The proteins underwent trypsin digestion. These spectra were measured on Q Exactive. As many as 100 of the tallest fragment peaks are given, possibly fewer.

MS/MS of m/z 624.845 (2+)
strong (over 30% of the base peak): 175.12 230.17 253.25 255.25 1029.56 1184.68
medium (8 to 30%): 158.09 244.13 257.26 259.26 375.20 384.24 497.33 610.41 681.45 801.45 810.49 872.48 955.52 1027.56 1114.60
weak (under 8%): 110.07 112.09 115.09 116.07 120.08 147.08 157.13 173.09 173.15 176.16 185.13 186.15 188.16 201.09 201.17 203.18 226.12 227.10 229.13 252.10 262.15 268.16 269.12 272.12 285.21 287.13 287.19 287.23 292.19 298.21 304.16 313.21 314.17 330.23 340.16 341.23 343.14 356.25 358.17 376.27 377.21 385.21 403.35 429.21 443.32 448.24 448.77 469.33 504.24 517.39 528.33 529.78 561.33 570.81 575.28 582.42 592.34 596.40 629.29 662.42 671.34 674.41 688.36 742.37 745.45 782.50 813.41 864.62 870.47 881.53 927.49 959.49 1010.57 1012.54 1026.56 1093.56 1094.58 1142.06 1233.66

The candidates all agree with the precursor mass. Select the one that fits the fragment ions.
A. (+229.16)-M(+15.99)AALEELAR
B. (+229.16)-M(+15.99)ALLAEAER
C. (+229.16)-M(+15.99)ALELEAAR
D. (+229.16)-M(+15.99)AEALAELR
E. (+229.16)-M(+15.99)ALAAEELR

Option B, (+229.16)-M(+15.99)ALLAEAER. Count the b and y ions that match: 5 for A, 13 for B, 7 for C, 5 for D and 7 for E.

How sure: near certain, 99%
Peak assignments: {"112.09": "imm. R-NH3", "158.09": "y1-NH3", "175.12": "y1", "230.17": "intact tag", "287.13": "y2-NH3", "304.16": "y2", "358.17": "y3-NH3", "375.20": "y3", "377.21": "b1", "384.24": "b2-CH4SO", "448.24": "b2", "497.33": "b3-CH4SO", "504.24": "y4", "561.33": "b3", "575.28": "y5", "610.41": "b4-CH4SO", "671.34": "y6-NH3", "674.41": "b4", "681.45": "b5-CH4SO", "688.36": "y6", "745.45": "b5", "801.45": "y7", "810.49": "b6-CH4SO", "872.48": "y8", "881.53": "b7-CH4SO", "1010.57": "b8-CH4SO"}